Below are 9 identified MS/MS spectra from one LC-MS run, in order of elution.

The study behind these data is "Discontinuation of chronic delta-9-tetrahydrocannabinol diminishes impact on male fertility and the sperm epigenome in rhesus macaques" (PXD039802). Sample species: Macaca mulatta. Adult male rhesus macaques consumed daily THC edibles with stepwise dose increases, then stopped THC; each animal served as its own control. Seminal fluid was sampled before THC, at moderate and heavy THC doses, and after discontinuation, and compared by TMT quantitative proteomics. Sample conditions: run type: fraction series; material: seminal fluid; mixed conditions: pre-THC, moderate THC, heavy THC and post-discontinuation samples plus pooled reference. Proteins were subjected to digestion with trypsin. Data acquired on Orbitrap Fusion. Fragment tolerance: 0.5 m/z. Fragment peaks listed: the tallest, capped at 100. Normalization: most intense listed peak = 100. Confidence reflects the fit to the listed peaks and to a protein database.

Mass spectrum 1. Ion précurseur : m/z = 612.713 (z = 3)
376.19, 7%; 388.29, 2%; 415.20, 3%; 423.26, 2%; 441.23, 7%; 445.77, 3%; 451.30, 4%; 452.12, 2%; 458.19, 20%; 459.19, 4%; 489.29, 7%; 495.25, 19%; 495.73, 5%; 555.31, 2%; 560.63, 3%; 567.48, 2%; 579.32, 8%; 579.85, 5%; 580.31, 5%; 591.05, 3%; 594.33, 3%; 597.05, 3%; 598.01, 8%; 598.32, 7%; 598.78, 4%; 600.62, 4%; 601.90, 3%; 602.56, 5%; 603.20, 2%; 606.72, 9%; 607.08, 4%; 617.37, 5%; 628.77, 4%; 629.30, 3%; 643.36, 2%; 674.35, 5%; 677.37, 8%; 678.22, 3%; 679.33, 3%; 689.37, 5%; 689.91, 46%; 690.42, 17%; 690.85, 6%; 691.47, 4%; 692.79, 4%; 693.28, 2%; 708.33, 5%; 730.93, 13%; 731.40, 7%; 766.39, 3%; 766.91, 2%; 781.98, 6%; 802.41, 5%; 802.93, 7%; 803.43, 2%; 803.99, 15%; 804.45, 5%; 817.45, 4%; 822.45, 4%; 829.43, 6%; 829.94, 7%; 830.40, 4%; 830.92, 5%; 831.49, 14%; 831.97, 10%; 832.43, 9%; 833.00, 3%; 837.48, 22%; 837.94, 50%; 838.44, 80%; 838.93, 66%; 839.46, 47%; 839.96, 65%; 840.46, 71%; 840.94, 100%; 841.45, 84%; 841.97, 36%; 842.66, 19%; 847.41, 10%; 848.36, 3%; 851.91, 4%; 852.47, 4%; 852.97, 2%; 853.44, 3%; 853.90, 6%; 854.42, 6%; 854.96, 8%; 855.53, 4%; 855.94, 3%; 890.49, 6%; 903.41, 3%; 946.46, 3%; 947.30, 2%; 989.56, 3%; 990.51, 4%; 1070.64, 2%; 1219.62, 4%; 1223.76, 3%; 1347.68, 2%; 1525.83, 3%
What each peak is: y(4) = 458.19, y(5) +K[TMTpro] = 890.49, y(5)²⁺ = 445.77, y(6) +V = 989.56, y(6)²⁺ = 495.25, y(8) +TE = 1219.62, y(9) +Q = 1347.68, y(9)²⁺ = 674.35, y(10)²⁺ +I = 730.93, b(1) +[TMTpro]-A = 376.19, b(2) +I = 489.29, b(3) +Q = 617.37, b(5) +TE = 847.41, b(6) +V = 946.46, b(7)²⁺ +K[TMTpro] = 689.91, b(9)²⁺ +PS = 781.98, b(10)²⁺ +V = 831.49, parent-H2O³⁺ = 606.72, y(4) 13C = 459.19, b(5) 13C = 848.36, b(6) 13C = 947.30
Sequence: [TMTpro]-AIQTEVK[TMTpro]PSVR
Confidence in the match: 0.90
Chemical formula: C69[13C]14H144N18[15N]4O23
Monoisotopic mass: 1835.1126 Da

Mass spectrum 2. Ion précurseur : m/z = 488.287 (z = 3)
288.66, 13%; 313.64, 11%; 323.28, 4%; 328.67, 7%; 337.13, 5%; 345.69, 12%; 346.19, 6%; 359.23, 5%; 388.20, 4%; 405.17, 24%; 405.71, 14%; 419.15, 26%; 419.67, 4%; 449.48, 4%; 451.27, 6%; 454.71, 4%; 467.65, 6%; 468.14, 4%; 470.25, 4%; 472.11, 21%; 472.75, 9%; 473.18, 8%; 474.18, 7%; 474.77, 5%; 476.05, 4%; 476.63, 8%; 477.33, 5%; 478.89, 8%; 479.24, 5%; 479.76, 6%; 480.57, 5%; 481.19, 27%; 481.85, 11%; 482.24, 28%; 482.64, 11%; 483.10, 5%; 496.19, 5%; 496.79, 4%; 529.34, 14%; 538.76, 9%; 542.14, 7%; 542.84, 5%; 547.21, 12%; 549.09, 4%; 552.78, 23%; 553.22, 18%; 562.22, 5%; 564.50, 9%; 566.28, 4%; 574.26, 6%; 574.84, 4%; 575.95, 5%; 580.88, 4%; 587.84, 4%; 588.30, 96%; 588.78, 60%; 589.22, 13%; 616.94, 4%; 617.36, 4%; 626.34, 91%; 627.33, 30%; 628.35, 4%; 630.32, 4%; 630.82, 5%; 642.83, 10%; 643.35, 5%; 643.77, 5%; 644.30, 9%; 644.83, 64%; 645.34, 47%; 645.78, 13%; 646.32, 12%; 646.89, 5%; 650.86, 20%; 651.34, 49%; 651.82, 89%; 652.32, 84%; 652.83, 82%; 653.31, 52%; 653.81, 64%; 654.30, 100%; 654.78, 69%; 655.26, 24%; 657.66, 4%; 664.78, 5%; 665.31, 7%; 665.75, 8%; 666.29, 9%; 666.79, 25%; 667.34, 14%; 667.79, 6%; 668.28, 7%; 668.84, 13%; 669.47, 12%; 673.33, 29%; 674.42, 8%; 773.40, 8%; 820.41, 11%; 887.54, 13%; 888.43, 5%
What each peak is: y(3) +ALR = 359.23, y(5) +GL = 529.34, y(6) +P = 626.34, y(6)²⁺ = 313.64, y(7) +F = 773.40, y(8) +N = 887.54, b(2)²⁺ +[TMTpro]-RD = 288.66, b(3)²⁺ +N = 345.69, b(7)²⁺ = 552.78, b(8)²⁺ +A = 588.30, b(9)²⁺ +L = 644.83, b(3)-NH3 = 673.33, b(4)-NH3 = 820.41, y(6) 13C = 627.33, b(3)-NH3 13C = 674.42, y(8) 13C = 888.43
Sequence: [TMTpro]-RDNFPGLALR
Confidence in the match: 0.99
Chemical formula: C59[13C]7H108N18[15N]2O17
Monoisotopic mass: 1461.8377 Da

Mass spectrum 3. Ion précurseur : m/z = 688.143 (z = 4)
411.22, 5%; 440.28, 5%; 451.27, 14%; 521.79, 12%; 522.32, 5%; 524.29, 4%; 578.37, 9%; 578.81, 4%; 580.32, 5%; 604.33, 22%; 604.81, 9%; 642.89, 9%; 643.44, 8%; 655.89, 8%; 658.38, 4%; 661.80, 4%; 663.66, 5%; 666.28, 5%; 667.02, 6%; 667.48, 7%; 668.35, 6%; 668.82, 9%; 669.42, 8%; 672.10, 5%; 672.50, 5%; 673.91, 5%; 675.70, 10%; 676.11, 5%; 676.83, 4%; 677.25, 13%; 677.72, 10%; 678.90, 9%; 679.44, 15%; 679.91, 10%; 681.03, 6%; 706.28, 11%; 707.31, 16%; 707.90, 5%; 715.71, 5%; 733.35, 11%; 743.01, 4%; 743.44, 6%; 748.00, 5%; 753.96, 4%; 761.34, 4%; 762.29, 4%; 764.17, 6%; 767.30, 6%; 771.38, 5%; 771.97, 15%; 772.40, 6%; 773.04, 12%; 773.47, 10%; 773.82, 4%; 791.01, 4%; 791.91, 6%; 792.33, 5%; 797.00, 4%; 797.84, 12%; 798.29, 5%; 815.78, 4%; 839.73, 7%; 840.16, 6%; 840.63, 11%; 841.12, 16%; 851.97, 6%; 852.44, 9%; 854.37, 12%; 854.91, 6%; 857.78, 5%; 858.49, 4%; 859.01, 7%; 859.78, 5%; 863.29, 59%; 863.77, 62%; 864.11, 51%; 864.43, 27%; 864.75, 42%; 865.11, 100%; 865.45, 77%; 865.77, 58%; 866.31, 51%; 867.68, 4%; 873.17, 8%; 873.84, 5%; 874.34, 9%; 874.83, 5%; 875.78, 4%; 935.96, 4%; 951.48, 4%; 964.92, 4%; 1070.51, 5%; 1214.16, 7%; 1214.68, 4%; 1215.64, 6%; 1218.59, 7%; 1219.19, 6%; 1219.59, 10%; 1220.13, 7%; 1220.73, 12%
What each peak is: y(1) +K[TMTpro] = 451.27, y(7)²⁺ = 604.33, y(8)²⁺ +E = 668.82, y(9)²⁺ +E = 733.35, y(10)²⁺ +E = 797.84, y(11)²⁺ +L = 854.37, b(4)²⁺ = 521.79, b(5)²⁺ +L = 578.37, b(6)²⁺ +E = 642.89, b(7)²⁺ +E = 707.31, b(8)²⁺ +E = 771.97, b(9)²⁺ +C[Carbamidomethyl] = 852.44
Sequence: [TMTpro]-AK[TMTpro]AYLEEEC[Carbamidomethyl]PETLRK[TMTpro]
Confidence in the match: 0.90
Chemical formula: C103[13C]21H204N24[15N]6O36S
Monoisotopic mass: 2748.5302 Da

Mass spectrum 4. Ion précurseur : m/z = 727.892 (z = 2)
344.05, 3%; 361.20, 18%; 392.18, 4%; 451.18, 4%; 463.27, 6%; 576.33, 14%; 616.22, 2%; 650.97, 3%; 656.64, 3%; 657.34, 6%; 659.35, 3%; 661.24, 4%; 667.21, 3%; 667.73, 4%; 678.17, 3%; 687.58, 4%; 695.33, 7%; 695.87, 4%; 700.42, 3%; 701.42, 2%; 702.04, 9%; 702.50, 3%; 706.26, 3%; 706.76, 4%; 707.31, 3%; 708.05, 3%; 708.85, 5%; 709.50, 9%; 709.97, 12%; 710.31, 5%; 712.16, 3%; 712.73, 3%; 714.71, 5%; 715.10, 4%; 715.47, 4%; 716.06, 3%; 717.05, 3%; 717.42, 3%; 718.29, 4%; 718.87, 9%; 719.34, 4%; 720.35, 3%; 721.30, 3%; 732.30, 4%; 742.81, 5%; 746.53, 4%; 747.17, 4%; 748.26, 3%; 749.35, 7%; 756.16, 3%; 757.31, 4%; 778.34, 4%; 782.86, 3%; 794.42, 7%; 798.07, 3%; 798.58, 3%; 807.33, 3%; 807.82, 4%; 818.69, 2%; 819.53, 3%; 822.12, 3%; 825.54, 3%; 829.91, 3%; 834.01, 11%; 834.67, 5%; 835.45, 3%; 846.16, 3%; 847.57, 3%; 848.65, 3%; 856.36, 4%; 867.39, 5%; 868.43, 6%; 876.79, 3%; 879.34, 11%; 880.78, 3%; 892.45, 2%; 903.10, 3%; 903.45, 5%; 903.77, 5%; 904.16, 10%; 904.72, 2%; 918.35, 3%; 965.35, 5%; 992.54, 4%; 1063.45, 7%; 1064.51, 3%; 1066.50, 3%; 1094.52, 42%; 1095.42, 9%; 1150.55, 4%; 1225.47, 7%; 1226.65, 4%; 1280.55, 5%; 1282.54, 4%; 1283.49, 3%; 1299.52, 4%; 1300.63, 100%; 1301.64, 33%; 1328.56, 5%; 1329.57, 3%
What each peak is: y(2) +WR = 361.20, y(5) +GNE = 661.24, y(6) +A = 732.30, y(7) +F = 879.34, y(8) +L = 992.54, y(9) +A = 1063.45, b(1) +[TMTpro]-S = 392.18, b(2) +A = 463.27, b(3) +L = 576.33, b(5) +FA = 794.42, b(8) +GNE = 1094.52, b(9) +W = 1280.55, parent-H2O²⁺ = 718.87, y(9) 13C = 1064.51, b(8) 13C = 1095.42
Sequence: [TMTpro]-SALFAGNEWR
Confidence in the match: 0.99
Chemical formula: C60[13C]7H100N16[15N]2O18
Monoisotopic mass: 1453.7639 Da

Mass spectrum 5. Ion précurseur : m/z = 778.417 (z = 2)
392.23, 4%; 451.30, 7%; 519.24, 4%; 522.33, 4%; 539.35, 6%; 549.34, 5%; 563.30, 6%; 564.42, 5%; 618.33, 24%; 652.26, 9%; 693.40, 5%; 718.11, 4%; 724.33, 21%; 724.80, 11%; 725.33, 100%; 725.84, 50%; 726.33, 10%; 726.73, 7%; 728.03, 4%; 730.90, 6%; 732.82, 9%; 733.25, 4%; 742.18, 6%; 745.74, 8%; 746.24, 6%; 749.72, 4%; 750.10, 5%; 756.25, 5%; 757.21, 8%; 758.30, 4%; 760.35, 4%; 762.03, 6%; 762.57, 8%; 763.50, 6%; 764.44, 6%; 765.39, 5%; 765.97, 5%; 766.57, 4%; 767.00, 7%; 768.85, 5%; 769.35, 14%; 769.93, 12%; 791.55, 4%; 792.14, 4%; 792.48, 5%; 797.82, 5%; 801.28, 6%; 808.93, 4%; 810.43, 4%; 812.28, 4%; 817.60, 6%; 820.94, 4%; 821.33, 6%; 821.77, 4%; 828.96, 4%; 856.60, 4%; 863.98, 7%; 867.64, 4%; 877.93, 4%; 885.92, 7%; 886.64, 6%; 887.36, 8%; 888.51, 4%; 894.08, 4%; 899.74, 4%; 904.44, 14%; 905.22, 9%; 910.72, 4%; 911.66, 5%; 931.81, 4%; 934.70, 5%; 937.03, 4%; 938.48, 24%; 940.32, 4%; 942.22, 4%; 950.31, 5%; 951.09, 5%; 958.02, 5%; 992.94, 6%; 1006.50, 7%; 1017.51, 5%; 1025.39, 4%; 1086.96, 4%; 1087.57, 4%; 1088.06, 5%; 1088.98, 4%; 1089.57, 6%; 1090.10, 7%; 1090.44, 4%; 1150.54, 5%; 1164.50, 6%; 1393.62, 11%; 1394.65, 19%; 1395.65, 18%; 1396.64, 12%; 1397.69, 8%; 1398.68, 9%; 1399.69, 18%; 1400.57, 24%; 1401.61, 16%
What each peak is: y(4) = 519.24, y(5) +V = 618.33, y(8) +GND = 904.44, y(9) +I = 1017.51, y(10) +F = 1164.50, b(1) +[TMTpro]-S = 392.23, b(2) +F = 539.35, b(3) +I = 652.26, b(6) +GND = 938.48, b(8) +VL = 1150.54, y(8)-NH3 = 887.36, parent-H2O²⁺ = 769.35, y(8)-NH3 13C = 888.51
Sequence: [TMTpro]-SFIGNDVLC[Carbamidomethyl]AR
Confidence in the match: 0.90
Chemical formula: C61[13C]7H111N17[15N]2O20S
Monoisotopic mass: 1554.8149 Da

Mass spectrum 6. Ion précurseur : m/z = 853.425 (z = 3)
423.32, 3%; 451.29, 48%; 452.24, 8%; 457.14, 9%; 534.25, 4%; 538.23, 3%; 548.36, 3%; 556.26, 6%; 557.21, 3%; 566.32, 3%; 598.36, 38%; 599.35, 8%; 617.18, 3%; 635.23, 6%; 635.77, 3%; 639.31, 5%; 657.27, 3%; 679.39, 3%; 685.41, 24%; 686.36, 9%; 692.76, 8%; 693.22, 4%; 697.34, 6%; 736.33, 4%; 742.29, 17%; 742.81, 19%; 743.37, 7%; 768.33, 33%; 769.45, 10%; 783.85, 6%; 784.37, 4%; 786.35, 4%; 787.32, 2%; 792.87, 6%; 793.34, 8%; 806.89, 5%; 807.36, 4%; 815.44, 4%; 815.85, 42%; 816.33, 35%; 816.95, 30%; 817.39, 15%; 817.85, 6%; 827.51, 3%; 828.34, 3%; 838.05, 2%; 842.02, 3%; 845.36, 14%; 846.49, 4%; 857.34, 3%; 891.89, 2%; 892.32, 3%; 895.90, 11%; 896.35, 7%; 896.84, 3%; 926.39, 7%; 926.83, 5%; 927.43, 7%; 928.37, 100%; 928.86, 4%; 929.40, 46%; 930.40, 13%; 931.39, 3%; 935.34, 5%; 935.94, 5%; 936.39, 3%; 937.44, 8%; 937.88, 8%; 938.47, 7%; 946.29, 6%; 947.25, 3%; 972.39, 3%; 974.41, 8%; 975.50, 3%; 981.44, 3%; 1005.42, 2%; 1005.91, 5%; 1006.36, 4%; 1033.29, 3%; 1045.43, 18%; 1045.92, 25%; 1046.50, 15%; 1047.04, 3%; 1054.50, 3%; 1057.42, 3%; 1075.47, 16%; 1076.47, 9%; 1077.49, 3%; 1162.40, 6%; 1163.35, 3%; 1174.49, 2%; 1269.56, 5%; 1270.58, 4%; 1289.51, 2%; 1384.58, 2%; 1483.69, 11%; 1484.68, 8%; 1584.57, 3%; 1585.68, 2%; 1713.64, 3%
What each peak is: y(1) +K[TMTpro] = 451.29, y(2) +F = 598.36, y(3) +S = 685.41, y(4) +C[Carbamidomethyl] = 845.36, y(5) +E = 974.41, y(6) +T = 1075.47, y(7) +V = 1174.49, y(8) +D = 1289.51, y(11)²⁺ +PPF = 815.85, y(12)²⁺ +C[Carbamidomethyl] = 895.90, b(2) +[TMTpro]-TQ = 534.25, b(3) +Y = 697.34, b(4) +A = 768.33, b(5) +C[Carbamidomethyl] = 928.37, b(8) +PPF = 1269.56, b(8)²⁺ = 635.23, b(9) +D = 1384.58, b(9)²⁺ = 692.76, b(10) +V = 1483.69, b(10)²⁺ = 742.81, b(11)²⁺ +T = 793.34, b(12)²⁺ +E = 857.34, b(13)²⁺ +C[Carbamidomethyl] = 937.44, b(15)²⁺ +SF = 1054.50, y(4)-NH3 = 828.34, y(6)-H2O = 1057.42, b(3)-H2O = 679.39, b(15)-H2O²⁺ = 1045.43, y(1) 13C = 452.24, y(2) 13C = 599.35, y(3) 13C = 686.36, b(4) 13C = 769.45, y(4) 13C = 846.49, y(5) 13C = 975.50, y(6) 13C = 1076.47, b(8) 13C = 1270.58, b(10) 13C = 1484.68
Sequence: [TMTpro]-TQYAC[Carbamidomethyl]PPFDVTEC[Carbamidomethyl]SFK[TMTpro]
Confidence in the match: 0.99
Chemical formula: C102[13C]14H174N22[15N]4O34S2
Monoisotopic mass: 2557.2478 Da

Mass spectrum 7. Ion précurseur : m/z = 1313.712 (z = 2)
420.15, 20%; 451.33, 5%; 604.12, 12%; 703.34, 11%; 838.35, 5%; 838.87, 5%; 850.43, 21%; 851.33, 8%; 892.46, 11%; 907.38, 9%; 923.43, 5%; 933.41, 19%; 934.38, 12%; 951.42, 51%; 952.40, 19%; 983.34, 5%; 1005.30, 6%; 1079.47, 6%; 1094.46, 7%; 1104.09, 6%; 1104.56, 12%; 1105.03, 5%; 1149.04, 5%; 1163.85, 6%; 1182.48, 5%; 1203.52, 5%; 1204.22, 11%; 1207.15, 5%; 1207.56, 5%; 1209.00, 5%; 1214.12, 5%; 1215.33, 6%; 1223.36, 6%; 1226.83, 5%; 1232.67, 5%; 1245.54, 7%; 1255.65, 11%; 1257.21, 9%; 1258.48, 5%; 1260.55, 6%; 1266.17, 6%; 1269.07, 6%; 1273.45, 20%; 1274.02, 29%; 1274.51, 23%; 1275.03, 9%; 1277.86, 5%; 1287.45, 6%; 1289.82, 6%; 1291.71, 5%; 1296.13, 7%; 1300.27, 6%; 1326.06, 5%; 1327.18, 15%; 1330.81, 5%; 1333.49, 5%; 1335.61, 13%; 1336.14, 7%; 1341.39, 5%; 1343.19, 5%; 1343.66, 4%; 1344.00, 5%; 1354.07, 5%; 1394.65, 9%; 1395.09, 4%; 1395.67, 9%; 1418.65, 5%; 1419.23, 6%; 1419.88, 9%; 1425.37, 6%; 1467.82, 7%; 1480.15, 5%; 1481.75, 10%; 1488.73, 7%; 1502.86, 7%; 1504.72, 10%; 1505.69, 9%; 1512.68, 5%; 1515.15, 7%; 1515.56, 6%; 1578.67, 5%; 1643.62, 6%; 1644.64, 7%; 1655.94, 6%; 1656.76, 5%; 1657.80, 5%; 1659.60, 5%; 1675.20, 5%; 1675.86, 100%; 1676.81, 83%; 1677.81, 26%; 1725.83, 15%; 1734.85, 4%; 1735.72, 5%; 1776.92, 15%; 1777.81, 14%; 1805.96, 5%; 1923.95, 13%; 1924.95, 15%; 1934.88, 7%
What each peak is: y(1) +K[TMTpro] = 451.33, y(5) = 892.46, y(9) = 1394.65, y(10) +S = 1481.75, y(12) +PP = 1675.86, y(12)²⁺ = 838.35, y(13) +T = 1776.92, y(14) +F = 1923.95, y(17)²⁺ +PSV = 1104.56, b(1) +[TMTpro]-D = 420.15, b(3) +PS = 604.12, b(4) +V = 703.34, b(5) +F = 850.43, b(6) +T = 951.42, b(9) +PPS = 1232.67, b(10) +T = 1333.49, b(13) +C[Carbamidomethyl]QI = 1734.85, b(14) +A = 1805.96, b(6)-H2O = 933.41, a(6) = 923.43, b(5) 13C = 851.33, b(6)-H2O 13C = 934.38, b(6) 13C = 952.40, y(12) 13C = 1676.81, b(13) 13C = 1735.72, y(13) 13C = 1777.81, y(14) 13C = 1924.95
Sequence: [TMTpro]-DPSVFTPPSTC[Carbamidomethyl]QIAQLEK[TMTpro]
Confidence in the match: 0.99
Chemical formula: C104[13C]14H190N24[15N]4O36S
Monoisotopic mass: 2625.3969 Da

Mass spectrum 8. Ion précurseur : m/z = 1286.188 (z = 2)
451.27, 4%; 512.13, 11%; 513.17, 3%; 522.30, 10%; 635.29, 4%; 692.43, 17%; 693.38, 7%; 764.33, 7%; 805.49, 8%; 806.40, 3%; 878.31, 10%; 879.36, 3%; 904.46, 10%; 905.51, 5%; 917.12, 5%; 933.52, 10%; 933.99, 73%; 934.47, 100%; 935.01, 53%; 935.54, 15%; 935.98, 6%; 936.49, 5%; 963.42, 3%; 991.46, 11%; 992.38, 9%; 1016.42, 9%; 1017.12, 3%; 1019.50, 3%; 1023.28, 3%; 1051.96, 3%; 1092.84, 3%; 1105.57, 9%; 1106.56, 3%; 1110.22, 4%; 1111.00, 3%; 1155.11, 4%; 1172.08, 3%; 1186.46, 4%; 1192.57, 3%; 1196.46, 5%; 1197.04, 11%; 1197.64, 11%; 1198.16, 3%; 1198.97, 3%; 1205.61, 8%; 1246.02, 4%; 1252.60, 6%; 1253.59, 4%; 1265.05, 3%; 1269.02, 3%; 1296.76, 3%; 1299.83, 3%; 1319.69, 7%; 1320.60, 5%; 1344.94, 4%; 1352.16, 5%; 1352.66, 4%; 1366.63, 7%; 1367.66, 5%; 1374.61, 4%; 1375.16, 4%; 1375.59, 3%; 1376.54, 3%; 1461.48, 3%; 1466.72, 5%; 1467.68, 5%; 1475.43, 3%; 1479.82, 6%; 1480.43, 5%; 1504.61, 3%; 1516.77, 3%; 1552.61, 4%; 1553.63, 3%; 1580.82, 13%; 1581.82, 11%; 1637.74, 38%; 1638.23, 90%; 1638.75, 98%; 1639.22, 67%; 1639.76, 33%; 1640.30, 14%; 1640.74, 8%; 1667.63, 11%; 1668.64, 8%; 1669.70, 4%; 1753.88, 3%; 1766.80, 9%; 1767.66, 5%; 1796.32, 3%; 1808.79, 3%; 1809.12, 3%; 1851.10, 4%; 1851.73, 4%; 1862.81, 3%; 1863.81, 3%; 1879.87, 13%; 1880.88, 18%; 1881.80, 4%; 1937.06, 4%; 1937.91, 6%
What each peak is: y(1) +K[TMTpro] = 451.27, y(4) +GLA = 692.43, y(5) +I = 805.49, y(7) +DV = 1019.50, y(9) +GE = 1205.61, y(10) +N = 1319.69, y(11) +F = 1466.72, y(12) +N = 1580.82, b(3) +[TMTpro]-GC[Carbamidomethyl]L = 635.29, b(4) +E = 764.33, b(5) +N = 878.31, b(6) +I = 991.46, b(8) +NF = 1252.60, b(9) +N = 1366.63, b(11) +GE = 1552.61, b(12) +D = 1667.63, b(13) +V = 1766.80, b(14) +I = 1879.87, b(14)-NH3 = 1862.81, a(6) = 963.42, y(2) or b(2) = 522.30, y(14)²⁺ or y(6) = 904.46, b(7) or y(17)²⁺ = 1105.57, y(4) 13C = 693.38, y(5) 13C = 806.40, b(5) 13C = 879.36, b(8) 13C = 1253.59, y(10) 13C = 1320.60, b(9) 13C = 1367.66, y(11) 13C = 1467.68, b(11) 13C = 1553.63, y(12) 13C = 1581.82, b(12) 13C = 1668.64, b(13) 13C = 1767.66, b(14)-NH3 13C = 1863.81, b(14) 13C = 1880.88
Sequence: [TMTpro]-GC[Carbamidomethyl]LENINFNGEDVIGLAK[TMTpro]
Confidence in the match: 0.90
Chemical formula: C100[13C]14H185N25[15N]4O35S
Monoisotopic mass: 2570.3660 Da

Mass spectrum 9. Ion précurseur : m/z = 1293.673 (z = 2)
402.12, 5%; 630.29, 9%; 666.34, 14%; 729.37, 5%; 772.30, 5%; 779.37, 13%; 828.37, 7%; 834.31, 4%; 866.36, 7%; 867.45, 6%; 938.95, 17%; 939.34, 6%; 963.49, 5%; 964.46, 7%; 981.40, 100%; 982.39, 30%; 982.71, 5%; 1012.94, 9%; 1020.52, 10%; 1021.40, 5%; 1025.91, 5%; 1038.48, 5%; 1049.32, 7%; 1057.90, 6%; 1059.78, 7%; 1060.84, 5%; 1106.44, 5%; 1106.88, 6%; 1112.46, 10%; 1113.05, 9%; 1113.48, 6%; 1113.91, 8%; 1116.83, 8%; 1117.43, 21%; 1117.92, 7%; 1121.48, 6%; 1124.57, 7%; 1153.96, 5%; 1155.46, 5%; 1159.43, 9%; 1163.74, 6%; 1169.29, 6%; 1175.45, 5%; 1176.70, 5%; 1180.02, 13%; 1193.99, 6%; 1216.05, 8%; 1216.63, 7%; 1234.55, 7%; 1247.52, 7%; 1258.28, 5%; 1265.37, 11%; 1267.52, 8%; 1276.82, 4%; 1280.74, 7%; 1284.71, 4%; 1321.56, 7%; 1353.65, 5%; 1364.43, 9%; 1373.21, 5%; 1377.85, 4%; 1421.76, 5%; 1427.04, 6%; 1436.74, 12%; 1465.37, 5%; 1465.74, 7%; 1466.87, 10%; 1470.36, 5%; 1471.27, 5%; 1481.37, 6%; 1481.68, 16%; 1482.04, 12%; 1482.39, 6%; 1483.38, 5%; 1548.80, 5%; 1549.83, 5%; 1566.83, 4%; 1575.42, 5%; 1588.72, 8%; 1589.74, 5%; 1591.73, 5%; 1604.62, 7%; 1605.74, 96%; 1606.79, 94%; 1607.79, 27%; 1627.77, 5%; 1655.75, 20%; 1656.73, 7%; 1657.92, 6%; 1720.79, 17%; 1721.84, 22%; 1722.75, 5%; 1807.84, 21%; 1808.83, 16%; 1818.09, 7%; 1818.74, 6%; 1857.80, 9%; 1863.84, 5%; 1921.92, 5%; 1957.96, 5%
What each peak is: y(3) +VQR = 402.12, y(5) +LD = 630.29, y(6) +V = 729.37, y(8) +YQ = 1020.52, y(9) +T = 1121.48, y(10) +L = 1234.55, y(11) +S = 1321.56, y(14) +GLN = 1605.74, y(15) +D = 1720.79, y(16) +S = 1807.84, b(3) +[TMTpro]-ETM = 666.34, b(4) +L = 779.37, b(5) +S = 866.36, b(6) +D = 981.40, b(7) +G = 1038.48, b(9) +LN = 1265.37, b(11) +SL = 1465.74, b(12) +T = 1566.83, b(14) +YQ = 1857.80, y(10)-H2O = 1216.63, y(14)-NH3 = 1588.72, b(6)-H2O = 963.49, b(9)-H2O = 1247.52, parent-H2O²⁺ = 1284.71, b(6) 13C = 982.39, y(14)-NH3 13C = 1589.74, y(14) 13C = 1606.79, y(15) 13C = 1721.84, y(16) 13C = 1808.83
Sequence: [TMTpro]-ETMLSDGLNSLTYQVLDVQR
Confidence in the match: 0.99
Chemical formula: C105[13C]7H185N27[15N]2O38S
Monoisotopic mass: 2585.3332 Da